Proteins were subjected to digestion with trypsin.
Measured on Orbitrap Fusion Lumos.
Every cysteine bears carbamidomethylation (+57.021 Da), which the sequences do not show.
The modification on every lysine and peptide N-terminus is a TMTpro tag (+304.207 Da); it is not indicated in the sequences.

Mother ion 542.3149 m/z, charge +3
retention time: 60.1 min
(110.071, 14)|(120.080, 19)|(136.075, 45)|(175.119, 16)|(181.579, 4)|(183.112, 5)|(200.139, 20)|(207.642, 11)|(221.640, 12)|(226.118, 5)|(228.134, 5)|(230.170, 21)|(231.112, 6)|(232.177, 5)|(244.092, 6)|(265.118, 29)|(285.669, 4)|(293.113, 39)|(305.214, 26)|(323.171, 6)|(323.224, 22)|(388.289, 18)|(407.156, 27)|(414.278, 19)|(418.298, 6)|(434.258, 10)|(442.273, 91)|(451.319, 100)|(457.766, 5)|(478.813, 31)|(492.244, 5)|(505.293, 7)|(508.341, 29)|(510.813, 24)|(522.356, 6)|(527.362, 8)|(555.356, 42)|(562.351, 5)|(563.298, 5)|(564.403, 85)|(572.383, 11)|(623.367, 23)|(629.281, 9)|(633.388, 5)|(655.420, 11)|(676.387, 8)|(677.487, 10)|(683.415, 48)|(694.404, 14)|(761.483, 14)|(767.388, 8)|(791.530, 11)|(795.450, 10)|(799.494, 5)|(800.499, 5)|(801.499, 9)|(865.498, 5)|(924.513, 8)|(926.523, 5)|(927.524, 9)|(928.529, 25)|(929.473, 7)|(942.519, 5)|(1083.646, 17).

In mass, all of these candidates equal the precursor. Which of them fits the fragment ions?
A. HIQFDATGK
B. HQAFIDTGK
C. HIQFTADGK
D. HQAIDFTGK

C, namely HIQFTADGK. The b and y ion matches total 8 for A, 5 for B, 10 for C and 5 for D.

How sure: near certain, 99%
What each peak is: immonium H 110.071, immonium F 120.080, b1++ 221.640, int. ADG 244.092, tag ion 305.214, a1+ 414.278, b1+ 442.273, y1+ 451.319, y2+ 508.341, a2+ 527.362, b2+ 555.356, y3+ 623.367, a3+ 655.420, y4-H2O+ 676.387, b3+ 683.415, y4+ 694.404, y5+ 795.450, y6-H2O+ 924.513, y6+ 942.519